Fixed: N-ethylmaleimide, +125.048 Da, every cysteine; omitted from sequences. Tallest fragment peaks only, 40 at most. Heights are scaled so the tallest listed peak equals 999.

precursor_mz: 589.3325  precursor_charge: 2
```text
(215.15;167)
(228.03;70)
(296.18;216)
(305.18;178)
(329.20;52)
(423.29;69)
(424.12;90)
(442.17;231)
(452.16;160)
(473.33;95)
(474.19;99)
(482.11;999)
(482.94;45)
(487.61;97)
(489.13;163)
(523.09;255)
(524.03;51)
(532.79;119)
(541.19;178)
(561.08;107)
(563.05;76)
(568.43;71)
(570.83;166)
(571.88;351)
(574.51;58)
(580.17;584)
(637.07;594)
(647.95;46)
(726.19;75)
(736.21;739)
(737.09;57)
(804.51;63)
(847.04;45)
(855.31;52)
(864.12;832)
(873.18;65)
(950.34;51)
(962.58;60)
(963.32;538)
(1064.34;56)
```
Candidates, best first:
1) LTVQVNAFSAK (very strong, 99%)
Modifications: none
Formula: C53H88N14O16
Precursor mass error: +0.1 ppm
Share of listed intensity explained: 78%
Bond coverage: 8 of 10
Precursor neutral mass: 1176.650 Da
Residues whose order the peaks leave open: S9-K11
Explained peaks:
```text
(215.15;167) [b2]
(228.03;70) [?]
(296.18;216) [b3-18]
(305.18;178) [y3]
(329.20;52) [?]
(423.29;69) [?]
(424.12;90) [b4-18]
(442.17;231) [b4]
(452.16;160) [y4]
(473.33;95) [y9-18^2]
(474.19;99) [?]
(482.11;999) [y9^2]
(482.94;45) [?]
(487.61;97) [?]
(489.13;163) [?]
(523.09;255) [y5]
(524.03;51) [?]
(532.79;119) [y10^2]
(541.19;178) [b5]
(561.08;107) [?]
(563.05;76) [?]
(568.43;71) [?]
(570.83;166) [?]
(571.88;351) [?]
(574.51;58) [?]
(580.17;584) [p-18^2]
(637.07;594) [y6]
(647.95;46) [?]
(726.19;75) [b7]
(736.21;739) [y7]
(737.09;57) [y7 13C]
(804.51;63) [?]
(847.04;45) [?]
(855.31;52) [b8-18]
(864.12;832) [y8]
(873.18;65) [b8]
(950.34;51) [?]
(962.58;60) [?]
(963.32;538) [y9]
(1064.34;56) [y10]
```

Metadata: Protein cleavage by trypsin. Instrument: Orbitrap Fusion Lumos (fragmentation by CID). The fragment scans are low resolution (about ±0.5 m/z).